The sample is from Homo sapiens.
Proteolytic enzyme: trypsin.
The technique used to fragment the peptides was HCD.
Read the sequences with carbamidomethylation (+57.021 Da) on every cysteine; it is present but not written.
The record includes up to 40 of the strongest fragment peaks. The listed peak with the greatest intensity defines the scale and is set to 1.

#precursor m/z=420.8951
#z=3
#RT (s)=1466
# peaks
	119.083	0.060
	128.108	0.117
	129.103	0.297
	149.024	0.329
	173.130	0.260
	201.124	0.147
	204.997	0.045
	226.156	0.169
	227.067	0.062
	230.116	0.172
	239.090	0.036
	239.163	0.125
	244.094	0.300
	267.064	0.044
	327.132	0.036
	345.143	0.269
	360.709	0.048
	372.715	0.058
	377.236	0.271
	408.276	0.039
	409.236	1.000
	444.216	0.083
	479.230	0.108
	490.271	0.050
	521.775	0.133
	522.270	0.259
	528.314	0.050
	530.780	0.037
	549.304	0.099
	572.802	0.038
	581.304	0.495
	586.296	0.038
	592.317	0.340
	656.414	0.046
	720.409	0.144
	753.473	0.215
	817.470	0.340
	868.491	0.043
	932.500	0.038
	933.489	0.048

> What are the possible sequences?
VTQDPKLQM[Oxidation]GK
P(correct): 99%
Lower-ranked matches: nothing close

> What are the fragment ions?
129.103 (y1-18), 173.130 (a2), 201.124 (b2), 226.156 (PK internal), 230.116 (TQ internal), 244.094 (QD internal), 327.132 (TQD-18 internal), 345.143 (TQD internal), 360.709 (y6^2), 377.236 (y7-64^2), 409.236 (y7^2), 444.216 (b4), 479.230 (y4), 521.775 (y9-18^2), 522.270 (y9-17^2), 528.314 (y5-64), 530.780 (y9^2), 549.304 (y10-64^2), 581.304 (y10^2), 592.317 (y5), 656.414 (y6-64), 720.409 (y6), 817.470 (y7), 868.491 (y8-64), 932.500 (y8)

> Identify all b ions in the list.
b2 and b4.

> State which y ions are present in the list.
y4, y5, y6, y7, y8, y9 and y10.